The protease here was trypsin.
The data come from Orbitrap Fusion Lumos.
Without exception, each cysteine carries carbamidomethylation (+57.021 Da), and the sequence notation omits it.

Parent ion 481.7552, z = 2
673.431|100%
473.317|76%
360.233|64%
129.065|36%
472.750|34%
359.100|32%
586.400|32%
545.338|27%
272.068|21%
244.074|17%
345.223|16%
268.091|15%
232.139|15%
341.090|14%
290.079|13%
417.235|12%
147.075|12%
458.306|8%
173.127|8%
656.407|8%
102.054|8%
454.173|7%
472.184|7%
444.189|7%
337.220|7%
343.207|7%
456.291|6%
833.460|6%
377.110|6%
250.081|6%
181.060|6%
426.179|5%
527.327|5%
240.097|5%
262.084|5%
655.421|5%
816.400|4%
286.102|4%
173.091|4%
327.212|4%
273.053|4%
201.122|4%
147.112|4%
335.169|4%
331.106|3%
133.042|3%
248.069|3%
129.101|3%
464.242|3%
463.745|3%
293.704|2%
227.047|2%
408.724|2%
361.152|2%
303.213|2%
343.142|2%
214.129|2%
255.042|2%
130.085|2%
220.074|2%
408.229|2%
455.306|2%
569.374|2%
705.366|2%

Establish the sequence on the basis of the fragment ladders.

The precursor has m/z 481.7552 and charge 2+, which gives a neutral mass of 961.496 Da.

y ions read from the C-terminal end; the starting point is water plus a proton (19.018):
y1 147.112: +128.094 = K
y2 303.213: +156.101 = R
y3 360.233: +57.020 = G
y4 473.317: +113.084 = L/I
y5 586.400: +113.083 = L/I
y6 673.431: +87.031 = S
y7 833.460: +160.029 = C(+57.02)
Interval from the last y ion to the full peptide (MH+): 129.04 = E

In the b series, reading runs from the N-terminus and begins at a proton (1.007):
b2 290.079: +289.072 = a gap consistent with C(+57.02) + E
b3 377.110: +87.031 = S
b(n) 816.400: +439.290 = residues not identified by this step
How far from the last b ion to MH+ minus water? 128.09 = K

The peptide ECSLLGRK is the match, with a theoretical mass of 961.502 Da. These steps cannot tell L from I.

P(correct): 0.99
Fragment matches: {"y6": 673.431, "y4": 473.317, "y3": 360.233, "prec-H2O^2": 472.750, "b3-H2O": 359.100, "y5": 586.400, "b2-H2O": 272.068, "b2": 290.079, "y7^2": 417.235, "int. SL-CO": 173.127, "y6-NH3": 656.407, "a1": 102.054, "b4-H2O": 472.184, "y6^2": 337.220, "y3-NH3": 343.207, "y4-NH3": 456.291, "y7": 833.460, "b3": 377.110, "a2": 262.084, "y6-H2O": 655.421, "b7": 816.400, "int. LGR": 327.212, "int. SL": 201.122, "y1": 147.112, "imm(C(cam))": 133.042, "int. CS": 248.069, "y1-H2O": 129.101, "y5^2": 293.704, "y7-NH3^2": 408.724, "int. CSL": 361.152, "y2": 303.213, "int. CSL-H2O": 343.142, "int. GR": 214.129, "y1-NH3": 130.085, "int. CS-CO": 220.074, "y7-H2O^2": 408.229, "y4-H2O": 455.306, "y5-NH3": 569.374}